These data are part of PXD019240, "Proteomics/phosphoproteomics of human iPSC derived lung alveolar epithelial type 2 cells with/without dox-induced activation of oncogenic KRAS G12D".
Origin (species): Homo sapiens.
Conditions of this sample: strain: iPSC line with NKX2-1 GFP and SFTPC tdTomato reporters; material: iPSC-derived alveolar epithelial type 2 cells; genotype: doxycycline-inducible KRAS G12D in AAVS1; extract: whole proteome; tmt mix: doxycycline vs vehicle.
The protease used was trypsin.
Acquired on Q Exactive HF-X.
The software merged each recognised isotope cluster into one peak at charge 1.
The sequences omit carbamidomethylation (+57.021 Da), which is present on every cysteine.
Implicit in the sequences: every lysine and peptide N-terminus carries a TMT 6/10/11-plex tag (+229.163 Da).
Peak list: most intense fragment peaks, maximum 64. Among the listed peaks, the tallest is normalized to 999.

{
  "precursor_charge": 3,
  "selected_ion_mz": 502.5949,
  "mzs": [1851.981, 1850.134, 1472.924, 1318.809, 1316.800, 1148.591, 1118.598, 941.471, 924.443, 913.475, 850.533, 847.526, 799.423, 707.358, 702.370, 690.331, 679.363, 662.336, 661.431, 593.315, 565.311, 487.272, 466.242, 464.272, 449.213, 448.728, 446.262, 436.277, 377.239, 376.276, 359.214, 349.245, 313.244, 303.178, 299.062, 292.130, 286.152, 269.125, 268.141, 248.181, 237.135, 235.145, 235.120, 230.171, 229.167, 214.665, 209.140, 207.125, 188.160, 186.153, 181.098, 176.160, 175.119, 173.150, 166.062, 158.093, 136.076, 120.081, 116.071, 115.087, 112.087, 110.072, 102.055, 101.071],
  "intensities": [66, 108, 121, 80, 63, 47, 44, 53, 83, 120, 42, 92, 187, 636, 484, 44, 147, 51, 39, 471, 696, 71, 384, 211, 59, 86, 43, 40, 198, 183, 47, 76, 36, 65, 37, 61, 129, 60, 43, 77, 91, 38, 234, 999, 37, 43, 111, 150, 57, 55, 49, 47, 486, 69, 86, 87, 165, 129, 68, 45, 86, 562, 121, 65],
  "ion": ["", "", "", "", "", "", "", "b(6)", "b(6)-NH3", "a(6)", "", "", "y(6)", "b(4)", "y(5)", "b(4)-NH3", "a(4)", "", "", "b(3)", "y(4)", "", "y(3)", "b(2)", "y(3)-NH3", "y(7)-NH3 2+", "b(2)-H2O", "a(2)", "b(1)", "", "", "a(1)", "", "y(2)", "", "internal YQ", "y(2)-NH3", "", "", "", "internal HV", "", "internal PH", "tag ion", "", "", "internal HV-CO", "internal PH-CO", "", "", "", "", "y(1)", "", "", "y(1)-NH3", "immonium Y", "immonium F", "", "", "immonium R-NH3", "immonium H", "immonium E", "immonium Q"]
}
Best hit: FSENPHVYQR (confidence 99%)
PTMs: only the fixed ones
Calculated monoisotopic mass: 1504.7626 Da
Error: +0.2 ppm
Matched intensity: 80%
Bond coverage: 9 of 9
From protein: RNA/RNP complex-1-interacting phosphatase (DUSP11, O75319)
Species: Homo sapiens